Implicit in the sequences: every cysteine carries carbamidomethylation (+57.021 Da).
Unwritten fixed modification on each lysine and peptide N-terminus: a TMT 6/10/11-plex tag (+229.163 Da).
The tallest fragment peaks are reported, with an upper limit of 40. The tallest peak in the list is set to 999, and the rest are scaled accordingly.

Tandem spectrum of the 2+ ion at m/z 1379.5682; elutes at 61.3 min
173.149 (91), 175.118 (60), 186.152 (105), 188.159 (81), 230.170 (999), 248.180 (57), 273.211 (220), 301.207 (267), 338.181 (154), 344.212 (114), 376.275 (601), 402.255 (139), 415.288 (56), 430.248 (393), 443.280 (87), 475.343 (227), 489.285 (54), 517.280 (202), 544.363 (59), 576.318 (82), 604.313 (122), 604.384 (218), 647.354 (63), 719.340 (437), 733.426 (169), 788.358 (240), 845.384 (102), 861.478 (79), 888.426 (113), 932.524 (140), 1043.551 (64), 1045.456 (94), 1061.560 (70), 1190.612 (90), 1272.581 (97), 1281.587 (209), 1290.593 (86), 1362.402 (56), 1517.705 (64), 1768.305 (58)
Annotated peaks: 376.275 is y1 +K; 475.343 is y2 +V; 604.384 is y3 +E; 733.426 is y4 +E; 861.478 is y5 +Q; 932.524 is y6 +A; 1061.560 is y7 +E; 1190.612 is y8 +E; 301.207 is b1 +A; 430.248 is b2 +E; 517.280 is b3 +S; 604.313 is b4 +S; 719.340 is b5 +D; 1043.551 is y7-H2O; 1517.705 is y11-H3PO4; 788.358 is b6-H3PO4; 845.384 is b7-H3PO4; 1045.456 is b9-H3PO4; 273.211 is a1; 402.255 is a2; 489.285 is a3; 576.318 is a4; 230.170 is tag ion
Rank 1: AESSDS(ph)GAES(ph)EEEEAQEEVK
Confidence: almost certain, 99%
Also possible: -
Elemental formula: C99[13C]8H172N24[15N]2O54P2; Calculated monoisotopic mass: 2757.1197 Da; Explained intensity: 77%; From protein: Acyl-CoA-binding domain-containing protein 5 (ACBD5, Q5T8D3); Observed mass: 2757.122 Da; Order not shown by the fragments: S6-E12

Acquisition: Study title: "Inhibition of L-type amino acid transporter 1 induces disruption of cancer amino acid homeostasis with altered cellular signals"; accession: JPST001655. Species of origin: Homo sapiens. Recorded for this sample: material: biliary tract cancer cells; strain: KKU-100; time: 15 min; extract: Fe(III)-IMAC phosphopeptide enrichment. Proteins were cut into peptides with trypsin. Instrument for these spectra: Q Exactive.